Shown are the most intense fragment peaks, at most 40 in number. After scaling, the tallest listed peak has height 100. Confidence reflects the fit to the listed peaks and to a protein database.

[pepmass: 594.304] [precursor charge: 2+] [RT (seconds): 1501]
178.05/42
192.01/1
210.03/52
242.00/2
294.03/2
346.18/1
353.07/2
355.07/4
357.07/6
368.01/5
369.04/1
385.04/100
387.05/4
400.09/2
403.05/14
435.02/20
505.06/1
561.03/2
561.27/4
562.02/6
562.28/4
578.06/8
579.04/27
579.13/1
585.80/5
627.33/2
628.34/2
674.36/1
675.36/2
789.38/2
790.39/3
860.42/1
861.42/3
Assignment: LDVADISQNGR
Estimated confidence: probable, 90%
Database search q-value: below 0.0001
Neutral mass: 1186.593 Da
Fragment annotation: {"346.18": "y3", "561.27": "y5", "627.33": "b6", "674.36": "y6", "789.38": "y7", "860.42": "y8"}

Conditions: Species sampled: Staphylococcus aureus. Sample details: strain: USA300 JE2; material: cells; medium: tryptic soy agar with 100 mM MgCl2; time: 24 h growth; extract: streptavidin enrichment of probe-labelled proteins. The digesting enzyme was trypsin. How were the spectra acquired? On LTQ Orbitrap, using CID.